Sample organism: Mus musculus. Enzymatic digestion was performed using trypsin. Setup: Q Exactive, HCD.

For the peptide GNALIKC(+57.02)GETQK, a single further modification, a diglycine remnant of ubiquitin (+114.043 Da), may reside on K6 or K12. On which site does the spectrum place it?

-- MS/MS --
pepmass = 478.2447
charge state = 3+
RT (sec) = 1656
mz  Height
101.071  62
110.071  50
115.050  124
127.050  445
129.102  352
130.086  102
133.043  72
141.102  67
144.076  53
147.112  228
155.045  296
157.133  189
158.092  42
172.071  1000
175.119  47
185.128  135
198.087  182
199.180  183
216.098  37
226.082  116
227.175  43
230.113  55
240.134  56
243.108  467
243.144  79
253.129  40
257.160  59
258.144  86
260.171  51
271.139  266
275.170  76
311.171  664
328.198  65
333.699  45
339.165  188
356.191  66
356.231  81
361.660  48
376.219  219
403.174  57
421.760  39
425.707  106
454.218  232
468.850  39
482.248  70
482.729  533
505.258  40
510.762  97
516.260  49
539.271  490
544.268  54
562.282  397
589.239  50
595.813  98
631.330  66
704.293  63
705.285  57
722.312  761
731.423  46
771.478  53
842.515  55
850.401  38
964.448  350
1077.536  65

The ion evidence from y1 at 147.112, y5 at 562.282 and y6 at 722.312 matches a modified K6 and not a modification on K12. The site turns out to be K6: GNALIK(+114.04)C(+57.02)GETQK.

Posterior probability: 99%
Fragment matches:
ion	m/z
y1	147.11
y2	275.17
y3	376.22
y4	505.26
y5	562.28
y6	722.31
y6++	361.66
y7	964.45
y7++	482.73
y8	1077.54
y8++	539.27
y9++	595.81
y10++	631.33
b2	172.07
b3	243.11
b4	356.19
y1-H2O	129.10
y1-NH3	130.09
y2-H2O	257.16
y2-NH3	258.14
y5-H2O	544.27
y6-NH3	705.29
b2-NH3	155.05
b3-NH3	226.08
b4-NH3	339.17
a2	144.08
a4	328.20
internal AL-CO	157.13
internal AL	185.13
internal LI-CO	199.18
internal LI	227.18
internal TQ	230.11
internal IK(+114.04)	356.23
internal K(+114.04)C(+57.02)	403.17
internal IK(+114.04)C(+57.02)	516.26
internal K(+114.04)C(+57.02)GE	589.24
Q immonium	101.07
C(cam) immonium	133.04